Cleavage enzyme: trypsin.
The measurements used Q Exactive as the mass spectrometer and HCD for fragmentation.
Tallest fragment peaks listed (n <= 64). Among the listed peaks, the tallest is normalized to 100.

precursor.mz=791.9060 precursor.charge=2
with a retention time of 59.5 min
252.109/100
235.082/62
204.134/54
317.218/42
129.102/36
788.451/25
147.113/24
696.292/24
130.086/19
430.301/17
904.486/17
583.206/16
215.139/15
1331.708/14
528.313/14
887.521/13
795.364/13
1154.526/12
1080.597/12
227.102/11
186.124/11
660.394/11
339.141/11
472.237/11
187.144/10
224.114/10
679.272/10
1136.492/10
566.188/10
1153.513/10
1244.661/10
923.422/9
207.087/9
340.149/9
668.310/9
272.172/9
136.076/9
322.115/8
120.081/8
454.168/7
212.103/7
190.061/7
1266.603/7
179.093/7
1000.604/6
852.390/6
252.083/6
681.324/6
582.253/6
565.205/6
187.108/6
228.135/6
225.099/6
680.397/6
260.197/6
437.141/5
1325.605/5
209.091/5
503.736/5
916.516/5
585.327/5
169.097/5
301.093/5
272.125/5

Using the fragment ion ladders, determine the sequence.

The precursor, m/z 791.9060 with charge state 2+, has neutral mass 1581.797 Da.

With water plus a proton (19.018) as the starting point, the y ladder from the C-terminus reads:
y1 147.113: +128.095 = K
y2 204.134: +57.021 = G
y3 317.218: +113.084 = L/I
y4 430.301: +113.083 = L/I
y6 660.394: +230.093 = a gap that may be E + T, or M + V (this step gives no order)
y 788.451: +128.057 = a gap that may be Q, or A + G (this step gives no order)
y 887.521: +99.070 = V
y 1000.604: +113.083 = L/I
y 1331.708: +331.104 = a stretch that the mass alone does not identify
Last y -> MH+ (whole peptide): 251.10 = a gap that may be H + N (this step gives no order)

b ions read from the N-terminal end; the starting point is a proton (1.007):
b2 252.109: +251.102 = a gap that may be H + N (this step gives no order)
b3 339.141: +87.032 = S
b4 454.168: +115.027 = D
b5 583.206: +129.038 = E
b6 696.292: +113.086 = L/I
b7 795.364: +99.072 = V
b8 852.390: +57.026 = G
b9 923.422: +71.032 = A
b11 1153.513: +230.091 = a gap that may be E + T, or M + V (this step gives no order)
b12 1266.603: +113.090 = L/I
Step from the last b ion to MH+ less water: 298.19 = a stretch that the mass alone does not identify

Combined: (251.102 Da)SDELVGA(230.091 Da)LLGK. These steps give only the mass of each gap. L = Leu or Ile.

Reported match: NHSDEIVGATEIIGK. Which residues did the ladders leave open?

251.102 Da is NH, whose residues add up to 251.102.
230.091 Da is TE, whose residues add up to 230.090.
The peptide's calculated mass is 1581.800 Da.

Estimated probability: 99%
Marked peaks:
y1 +K: 147.113
y2 +G: 204.134
y3 +I: 317.218
y4 +I: 430.301
y6 +TE: 660.394
y8 +GA: 788.451
y9 +V: 887.521
y10 +I: 1000.604
y13 +SDE: 1331.708
b2 +NH: 252.109
b3 +S: 339.141
b4 +D: 454.168
b5 +E: 583.206
b6 +I: 696.292
b7 +V: 795.364
b8 +G: 852.390
b9 +A: 923.422
b11 +TE: 1153.513
b12 +I: 1266.603
y1-H2O: 129.102
y1-NH3: 130.086
y2-H2O: 186.124
y2-NH3: 187.108
b2-NH3: 235.082
b3-NH3: 322.115
b4-NH3: 437.141
b5-H2O: 565.205
b5-NH3: 566.188
b6-NH3: 679.272
b10-H2O 2+: 503.736
b11-NH3: 1136.492
a2: 224.114
internal HS-H2O: 207.087
internal HS: 225.099
internal VGA: 228.135
b11 isotope: 1154.526